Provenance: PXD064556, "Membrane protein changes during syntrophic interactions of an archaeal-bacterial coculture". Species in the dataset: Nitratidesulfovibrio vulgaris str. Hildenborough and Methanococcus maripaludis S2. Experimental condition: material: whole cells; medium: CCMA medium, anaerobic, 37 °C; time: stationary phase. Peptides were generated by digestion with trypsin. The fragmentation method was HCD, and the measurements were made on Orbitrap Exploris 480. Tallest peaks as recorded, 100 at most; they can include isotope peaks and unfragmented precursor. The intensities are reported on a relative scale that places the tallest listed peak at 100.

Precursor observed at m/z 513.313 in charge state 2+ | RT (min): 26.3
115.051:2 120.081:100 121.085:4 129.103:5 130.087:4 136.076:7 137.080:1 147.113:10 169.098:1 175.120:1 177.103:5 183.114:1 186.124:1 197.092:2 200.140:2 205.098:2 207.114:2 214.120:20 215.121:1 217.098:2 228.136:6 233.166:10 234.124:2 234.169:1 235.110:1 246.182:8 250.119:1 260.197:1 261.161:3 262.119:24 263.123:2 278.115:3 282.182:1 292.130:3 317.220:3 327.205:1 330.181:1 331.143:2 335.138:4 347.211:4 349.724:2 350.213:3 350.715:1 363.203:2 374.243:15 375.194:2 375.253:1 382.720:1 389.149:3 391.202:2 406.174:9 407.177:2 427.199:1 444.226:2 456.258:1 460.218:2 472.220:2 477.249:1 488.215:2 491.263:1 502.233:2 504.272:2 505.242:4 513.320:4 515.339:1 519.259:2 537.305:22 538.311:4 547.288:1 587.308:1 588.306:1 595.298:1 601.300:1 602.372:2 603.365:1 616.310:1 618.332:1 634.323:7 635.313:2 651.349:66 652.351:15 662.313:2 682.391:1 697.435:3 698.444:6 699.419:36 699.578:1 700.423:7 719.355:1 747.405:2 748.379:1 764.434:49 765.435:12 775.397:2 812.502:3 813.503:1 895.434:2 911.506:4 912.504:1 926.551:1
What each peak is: 175.12 y1 +R, 515.34 y4 +LQV, 602.37 y5 +S, 699.42 y6 +P, 350.21 y6++, 812.50 y7 +I, 926.55 y8 +N, 214.12 b2 +VN, 327.21 b3 +I, 682.39 y6-NH3, 197.09 b2-NH3, 186.12 a2, 215.12 b2 isotope, 350.72 y6++ isotope, 700.42 y6 isotope, 813.50 y7 isotope
Sequence: VNIPSLQVR (confidence 90%)
Monoisotopic mass: 1024.6029 Da
Intensity explained: 14%
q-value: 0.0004
From protein: Small ribosomal subunit protein uS4 (rpsD, Q72CF5)
Measured neutral mass: 1024.611 Da